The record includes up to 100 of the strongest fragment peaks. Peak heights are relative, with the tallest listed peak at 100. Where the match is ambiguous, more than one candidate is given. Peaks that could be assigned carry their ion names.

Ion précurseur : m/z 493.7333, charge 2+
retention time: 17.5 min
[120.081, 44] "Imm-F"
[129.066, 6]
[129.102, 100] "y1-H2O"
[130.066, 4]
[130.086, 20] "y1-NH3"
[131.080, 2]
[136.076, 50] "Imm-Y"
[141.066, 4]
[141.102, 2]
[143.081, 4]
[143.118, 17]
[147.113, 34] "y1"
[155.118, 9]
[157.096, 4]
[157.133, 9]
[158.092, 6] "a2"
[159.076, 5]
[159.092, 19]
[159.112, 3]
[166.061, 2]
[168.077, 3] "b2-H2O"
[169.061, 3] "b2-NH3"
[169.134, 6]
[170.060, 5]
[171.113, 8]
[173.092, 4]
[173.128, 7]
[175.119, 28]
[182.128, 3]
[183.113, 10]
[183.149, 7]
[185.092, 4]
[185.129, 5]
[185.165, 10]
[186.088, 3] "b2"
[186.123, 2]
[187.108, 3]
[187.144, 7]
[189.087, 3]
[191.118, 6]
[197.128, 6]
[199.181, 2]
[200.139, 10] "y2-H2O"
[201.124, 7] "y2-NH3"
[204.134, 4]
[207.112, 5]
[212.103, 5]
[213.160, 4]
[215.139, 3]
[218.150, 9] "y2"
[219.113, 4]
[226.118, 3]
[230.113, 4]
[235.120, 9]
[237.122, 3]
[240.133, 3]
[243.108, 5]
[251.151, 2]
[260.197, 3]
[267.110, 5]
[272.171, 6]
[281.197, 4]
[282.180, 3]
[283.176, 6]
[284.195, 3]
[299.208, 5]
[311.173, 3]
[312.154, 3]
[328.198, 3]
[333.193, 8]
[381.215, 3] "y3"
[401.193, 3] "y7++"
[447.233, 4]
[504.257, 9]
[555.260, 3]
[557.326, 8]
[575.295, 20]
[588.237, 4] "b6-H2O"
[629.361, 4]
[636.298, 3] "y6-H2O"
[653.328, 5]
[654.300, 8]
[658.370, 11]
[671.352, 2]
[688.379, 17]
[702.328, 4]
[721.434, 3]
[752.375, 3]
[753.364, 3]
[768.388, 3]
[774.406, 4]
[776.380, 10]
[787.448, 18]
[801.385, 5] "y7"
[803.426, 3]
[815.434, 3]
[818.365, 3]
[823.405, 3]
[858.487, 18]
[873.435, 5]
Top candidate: QGFGTDYAK
Estimated probability: 0.99
Lower-ranked matches: none found
Modified residues: none; Theoretical neutral mass: 985.4505 Da; Mass error: +1.6 ppm; Intensity explained: 38%; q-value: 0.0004; Protein match: Beta-hexosaminidase (HEXB, F1NTQ2); Order taken from the database: Q1-G2, F3-D6

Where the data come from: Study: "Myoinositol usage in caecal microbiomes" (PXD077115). Sample: Gallus gallus. Experimental condition: material: enrichment culture cell pellet from caecal digesta; treatment: 13C-labelled myo-inositol, 1 mM; dose: 1 mM; time: 8 hour incubation; medium: anaerobic minimal medium, 39 °C. Digestion of the proteins employed trypsin. MS instrument: Q Exactive HF | fragmentation: HCD.